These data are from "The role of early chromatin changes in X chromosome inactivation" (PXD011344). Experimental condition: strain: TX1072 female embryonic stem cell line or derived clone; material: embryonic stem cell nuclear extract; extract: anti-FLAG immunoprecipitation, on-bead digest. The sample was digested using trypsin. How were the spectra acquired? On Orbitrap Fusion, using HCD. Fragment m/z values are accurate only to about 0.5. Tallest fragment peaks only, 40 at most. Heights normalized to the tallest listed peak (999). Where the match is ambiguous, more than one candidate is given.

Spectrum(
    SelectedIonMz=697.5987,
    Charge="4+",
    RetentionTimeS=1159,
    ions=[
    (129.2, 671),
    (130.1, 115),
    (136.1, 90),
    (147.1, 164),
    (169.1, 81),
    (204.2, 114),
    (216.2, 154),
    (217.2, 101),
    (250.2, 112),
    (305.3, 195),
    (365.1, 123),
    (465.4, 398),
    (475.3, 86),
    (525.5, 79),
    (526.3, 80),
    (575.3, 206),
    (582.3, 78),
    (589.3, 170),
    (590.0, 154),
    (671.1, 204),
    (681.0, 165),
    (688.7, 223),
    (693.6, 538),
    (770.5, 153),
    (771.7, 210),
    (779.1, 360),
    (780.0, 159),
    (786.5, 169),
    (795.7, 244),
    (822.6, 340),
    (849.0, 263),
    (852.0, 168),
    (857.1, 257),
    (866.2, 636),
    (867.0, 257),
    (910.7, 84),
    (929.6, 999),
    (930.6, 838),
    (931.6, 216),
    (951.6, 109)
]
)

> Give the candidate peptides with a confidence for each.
{"RRPMSAVYSEYSESSKPGSGGVAVTGK": 0.99}

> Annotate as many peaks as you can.
mz,ion
129.2,a1+ or y1-H2O+
136.1,imm. Y
147.1,y1+
204.2,y2+
305.3,y3+
465.4,y11++
475.3,y5+
589.3,b10++
671.1,b11++
681.0,y15++
693.6,parent-H2O++++
779.1,b13++
795.7,b23+++
822.6,b14++
857.1,b15-H2O++
866.2,b15++
929.6,y11+

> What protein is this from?
RIKEN cDNA 2900026A02 gene (2900026A02Rik, A0A1B0GR85), residues 244 to 270.

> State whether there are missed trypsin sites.
1 found, after R1.

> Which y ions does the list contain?
y1, y2, y3, y5, y11 and y15.

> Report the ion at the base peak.
Ion y11+ is the peak at m/z 929.6: the last 11 residues (PGSGGVAVTGK), charge 1+.